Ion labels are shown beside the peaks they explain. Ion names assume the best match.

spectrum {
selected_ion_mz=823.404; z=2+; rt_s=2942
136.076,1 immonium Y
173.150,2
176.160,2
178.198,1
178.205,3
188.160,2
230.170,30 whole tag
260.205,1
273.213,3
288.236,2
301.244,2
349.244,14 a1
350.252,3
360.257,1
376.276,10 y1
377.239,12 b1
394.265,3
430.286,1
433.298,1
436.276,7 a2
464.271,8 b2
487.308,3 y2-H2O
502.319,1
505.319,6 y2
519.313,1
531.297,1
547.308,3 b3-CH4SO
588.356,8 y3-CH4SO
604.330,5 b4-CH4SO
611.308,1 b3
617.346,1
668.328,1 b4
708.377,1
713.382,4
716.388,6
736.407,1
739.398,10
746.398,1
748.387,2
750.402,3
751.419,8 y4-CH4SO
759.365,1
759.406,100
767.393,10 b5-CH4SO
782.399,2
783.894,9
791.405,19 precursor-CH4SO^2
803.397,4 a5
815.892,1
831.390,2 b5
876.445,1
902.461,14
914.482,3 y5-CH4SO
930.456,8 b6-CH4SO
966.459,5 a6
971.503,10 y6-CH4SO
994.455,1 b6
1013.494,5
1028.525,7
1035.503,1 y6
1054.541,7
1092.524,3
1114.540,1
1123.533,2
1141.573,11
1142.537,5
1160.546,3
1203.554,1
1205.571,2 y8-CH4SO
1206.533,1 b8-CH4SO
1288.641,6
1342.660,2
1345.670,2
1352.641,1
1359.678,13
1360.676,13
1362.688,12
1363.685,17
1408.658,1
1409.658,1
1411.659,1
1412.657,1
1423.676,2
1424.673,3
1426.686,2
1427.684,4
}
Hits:
1) [TMT6plex]-FSM[Oxidation]GYYM[Oxidation]EK[TMT6plex], probability 0.90
Modifications: a TMT 6/10/11-plex tag on the N-terminus, oxidation on M3, oxidation on M7 and a TMT 6/10/11-plex tag on K9 | Chemical formula: C69[13C]8H114N12[15N]2O21S2 | Bonds covered: 8 of 8 | From protein: UDP-glucuronosyltransferase 2A3 (Ugt2a3, Q8BWQ1) | Location: 174-182 | Organism: Mus musculus | Measured neutral mass: 1644.793 Da

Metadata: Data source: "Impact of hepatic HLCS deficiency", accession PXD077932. Sample source (organism): Mus musculus. enzyme=trypsin. Precursors were fragmented using HCD; instrument: Orbitrap Fusion Lumos.